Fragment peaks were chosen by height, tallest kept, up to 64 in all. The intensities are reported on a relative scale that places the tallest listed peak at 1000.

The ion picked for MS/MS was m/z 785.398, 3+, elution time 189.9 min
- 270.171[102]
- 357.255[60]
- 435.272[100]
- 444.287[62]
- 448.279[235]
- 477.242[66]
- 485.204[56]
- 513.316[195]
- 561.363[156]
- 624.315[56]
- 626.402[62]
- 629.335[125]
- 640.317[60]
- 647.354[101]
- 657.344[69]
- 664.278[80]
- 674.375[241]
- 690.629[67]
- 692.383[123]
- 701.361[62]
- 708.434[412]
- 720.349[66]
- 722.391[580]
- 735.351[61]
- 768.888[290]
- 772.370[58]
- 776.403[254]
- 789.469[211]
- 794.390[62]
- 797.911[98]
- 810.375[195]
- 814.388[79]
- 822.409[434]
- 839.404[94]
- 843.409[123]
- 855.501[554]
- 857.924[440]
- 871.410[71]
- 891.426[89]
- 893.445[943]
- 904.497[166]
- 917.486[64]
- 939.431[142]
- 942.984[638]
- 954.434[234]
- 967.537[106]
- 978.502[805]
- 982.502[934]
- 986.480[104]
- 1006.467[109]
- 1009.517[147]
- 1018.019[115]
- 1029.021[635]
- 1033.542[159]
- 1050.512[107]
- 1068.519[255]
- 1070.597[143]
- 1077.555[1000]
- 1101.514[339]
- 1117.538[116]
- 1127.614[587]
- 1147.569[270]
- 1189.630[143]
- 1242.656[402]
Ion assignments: y4 = 448.279, y5 = 561.363, y6 = 708.434, y14-17^2+ = 768.888, y7 = 855.501, y9 = 1070.597, y10 = 1127.614
Peptide matches:
1) GVISMANAGPNTNGSQFFITTVK (90%)
Intensity explained: 16%; Backbone bonds with an ion: 6 of 22; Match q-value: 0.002; Protein match: Peptidyl-prolyl cis-trans isomerase (BN1205_051860, B9PYI6); Residues: 109-131; Measured neutral mass: 2353.172 Da

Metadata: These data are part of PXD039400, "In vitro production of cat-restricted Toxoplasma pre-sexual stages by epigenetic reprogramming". Species in the dataset: Homo sapiens and Toxoplasma gondii RH. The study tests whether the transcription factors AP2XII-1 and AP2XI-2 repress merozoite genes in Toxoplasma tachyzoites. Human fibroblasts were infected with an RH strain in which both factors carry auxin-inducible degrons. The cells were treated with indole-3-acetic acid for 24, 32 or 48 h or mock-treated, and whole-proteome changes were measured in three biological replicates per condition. Sample details: strain: RH AP2XII-1 mAID / AP2XI-2 mAID; material: infected human foreskin fibroblast cells; genotype: AP2XII-1 and AP2XI-2 conditional double knockdown (auxin-inducible degron); treatment: indole-3-acetic acid (AP2 depletion); time: 48 h; medium: DMEM with 10% fetal bovine serum. The peptides result from digestion with trypsin. Spectra were acquired on Q Exactive HF.